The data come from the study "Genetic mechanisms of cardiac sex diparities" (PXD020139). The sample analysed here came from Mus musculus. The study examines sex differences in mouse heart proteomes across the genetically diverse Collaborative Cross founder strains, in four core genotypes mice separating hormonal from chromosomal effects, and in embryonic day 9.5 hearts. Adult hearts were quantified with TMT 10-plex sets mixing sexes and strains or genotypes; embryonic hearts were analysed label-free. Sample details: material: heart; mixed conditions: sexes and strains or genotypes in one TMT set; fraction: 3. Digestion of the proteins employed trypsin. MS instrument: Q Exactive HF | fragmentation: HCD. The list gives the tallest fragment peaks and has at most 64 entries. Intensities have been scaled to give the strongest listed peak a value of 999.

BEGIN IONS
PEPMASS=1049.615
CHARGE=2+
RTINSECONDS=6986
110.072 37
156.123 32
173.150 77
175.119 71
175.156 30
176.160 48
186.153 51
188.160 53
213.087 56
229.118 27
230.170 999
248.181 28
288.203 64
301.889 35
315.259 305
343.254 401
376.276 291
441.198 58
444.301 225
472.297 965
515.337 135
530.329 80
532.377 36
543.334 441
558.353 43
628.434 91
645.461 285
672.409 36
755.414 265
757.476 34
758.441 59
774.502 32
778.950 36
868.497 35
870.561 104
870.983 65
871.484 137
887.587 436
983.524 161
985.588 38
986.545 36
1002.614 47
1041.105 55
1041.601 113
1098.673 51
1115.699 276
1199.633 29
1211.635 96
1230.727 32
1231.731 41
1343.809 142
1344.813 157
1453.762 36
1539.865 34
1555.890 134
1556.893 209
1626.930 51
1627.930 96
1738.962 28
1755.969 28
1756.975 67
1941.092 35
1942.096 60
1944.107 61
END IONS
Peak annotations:
y1: 376.276
y2: 532.377
y3: 645.461
y4: 774.502
y5: 887.587
y6: 1002.614
y7: 1115.699
y7++: 558.353
y8: 1230.727
y9: 1343.809
y9++: 672.409
y11: 1555.890
y12: 1626.930
y13: 1755.969
b1: 343.254
b2: 472.297
b3: 543.334
b5: 755.414
b6: 868.497
b7: 983.524
b9: 1211.635
b11: 1453.762
y3-NH3: 628.434
y4-NH3: 757.476
y5-NH3: 870.561
y6-NH3: 985.588
y7-NH3: 1098.673
a1: 315.259
a2: 444.301
a3: 515.337
prec-NH3++: 1041.105
internal-PD: 213.087
internal-DI: 229.118
internal-PDID: 441.198
tag ion: 230.170
prec-NH3++ M+1: 1041.601
y8 M+1: 1231.731
y9 M+1: 1344.813
y11 M+1: 1556.893
y12 M+1: 1627.930
Best hit: [TMT6plex]-LEAPDIDLDLELRK[TMT6plex] (firm, 99%)
Bonds covered: 12 of 13; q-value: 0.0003; Observed mass: 2097.215 Da